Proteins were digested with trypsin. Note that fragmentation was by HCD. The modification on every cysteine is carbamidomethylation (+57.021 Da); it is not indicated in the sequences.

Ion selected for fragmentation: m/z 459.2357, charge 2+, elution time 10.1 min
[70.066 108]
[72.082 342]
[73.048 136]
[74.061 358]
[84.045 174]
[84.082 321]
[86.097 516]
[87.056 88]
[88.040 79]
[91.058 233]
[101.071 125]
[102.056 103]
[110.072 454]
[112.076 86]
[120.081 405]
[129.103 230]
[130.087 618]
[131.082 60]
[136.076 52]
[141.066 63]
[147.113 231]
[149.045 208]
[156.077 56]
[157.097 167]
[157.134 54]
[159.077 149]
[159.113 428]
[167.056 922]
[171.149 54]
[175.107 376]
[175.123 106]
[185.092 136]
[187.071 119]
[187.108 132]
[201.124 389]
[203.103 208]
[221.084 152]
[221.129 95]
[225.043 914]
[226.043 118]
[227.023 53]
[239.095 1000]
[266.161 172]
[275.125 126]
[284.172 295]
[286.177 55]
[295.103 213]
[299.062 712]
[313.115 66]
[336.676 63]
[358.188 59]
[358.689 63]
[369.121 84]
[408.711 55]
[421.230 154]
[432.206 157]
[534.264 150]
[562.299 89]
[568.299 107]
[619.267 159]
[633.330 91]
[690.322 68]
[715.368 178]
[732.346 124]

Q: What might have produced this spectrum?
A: TTFFHHK 99%

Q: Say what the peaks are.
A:
m/z 74.061: a1
m/z 84.082: imm K-NH3
m/z 110.072: imm H
m/z 120.081: imm F
m/z 129.103: y1-H2O
m/z 130.087: y1-NH3
m/z 147.113: y1
m/z 175.107: a2
m/z 185.092: b2-H2O
m/z 203.103: b2
m/z 266.161: y2-H2O
m/z 284.172: y2
m/z 358.188: y5++
m/z 408.711: y6++
m/z 421.230: y3
m/z 432.206: internal-FFH
m/z 568.299: y4
m/z 715.368: y5

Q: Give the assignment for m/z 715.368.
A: m/z 715.368 corresponds to y5, i.e. the last 5 residues (FFHHK), charge 1+.

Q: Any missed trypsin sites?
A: Missed cleavages: none.

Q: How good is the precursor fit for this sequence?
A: The theoretical m/z is 459.2350, which gives an error of +1.4 ppm.

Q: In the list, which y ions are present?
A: y1, y2, y3, y4, y5 and y6.